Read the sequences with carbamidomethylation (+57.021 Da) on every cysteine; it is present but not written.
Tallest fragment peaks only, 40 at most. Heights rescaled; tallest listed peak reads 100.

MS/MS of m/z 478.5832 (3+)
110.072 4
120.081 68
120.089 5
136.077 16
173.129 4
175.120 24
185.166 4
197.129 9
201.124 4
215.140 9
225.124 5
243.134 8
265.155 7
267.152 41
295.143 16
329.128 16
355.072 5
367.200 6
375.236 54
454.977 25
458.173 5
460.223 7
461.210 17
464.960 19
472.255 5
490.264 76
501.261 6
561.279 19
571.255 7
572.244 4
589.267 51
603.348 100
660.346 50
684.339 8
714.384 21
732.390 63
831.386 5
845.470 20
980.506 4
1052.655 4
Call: LESMQLELDSLR, confident, 99%
Mods: none; Theoretical neutral mass: 1432.7232 Da; Intensity explained: 60%; Source protein: Coiled-coil domain-containing protein 183 (CCDC183, Q5T5S1); Precursor neutral mass: 1432.728 Da; Residues the ladder does not order: L1-E2, S3-M4, S10-L11
Identified fragments: int. SL-CO 173.13, y1 175.12, int. SL 201.12, a2 215.14, b2-H2O 225.12, b2 243.13, y3 375.24, int. SMQL 460.22, b4 461.21, y4-H2O 472.26, y4 490.26, b5-H2O 571.26, b5-NH3 572.24, b5 589.27, y5 603.35, b6-H2O 684.34, y6-H2O 714.38, y6 732.39, b7 831.39, y7 845.47

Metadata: Biological source: Homo sapiens. Protein cleavage by trypsin. The technique used to fragment the peptides was HCD.